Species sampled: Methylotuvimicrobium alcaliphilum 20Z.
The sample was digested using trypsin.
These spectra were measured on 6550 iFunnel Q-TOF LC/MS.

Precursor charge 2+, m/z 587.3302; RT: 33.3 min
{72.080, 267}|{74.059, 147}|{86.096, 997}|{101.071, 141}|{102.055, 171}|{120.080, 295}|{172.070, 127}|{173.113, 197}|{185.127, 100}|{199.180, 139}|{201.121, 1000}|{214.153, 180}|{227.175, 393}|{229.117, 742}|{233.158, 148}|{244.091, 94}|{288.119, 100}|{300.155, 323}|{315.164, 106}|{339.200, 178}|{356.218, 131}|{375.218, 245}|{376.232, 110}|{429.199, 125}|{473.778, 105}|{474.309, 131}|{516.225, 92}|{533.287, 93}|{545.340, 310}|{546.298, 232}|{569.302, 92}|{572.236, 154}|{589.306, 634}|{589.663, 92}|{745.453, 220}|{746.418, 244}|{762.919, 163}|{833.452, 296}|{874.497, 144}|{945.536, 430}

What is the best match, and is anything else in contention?
DIAESLAVVTR - 90%

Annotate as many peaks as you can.
201.121: a2; 86.096: immonium L/I; 229.117: b2; 945.536: y9; 300.155: b3; 545.340: y5; 72.080: immonium V; 745.453: y7; 102.055: immonium E; 74.059: immonium T; 874.497: y8; 474.309: y4; 429.199: b4; 288.119: int(AES); 185.127: int(IA); 516.225: b5

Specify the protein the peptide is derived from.
Isocitrate dehydrogenase, NAD-dependent (icd, G4T2G3), residues 135 to 145.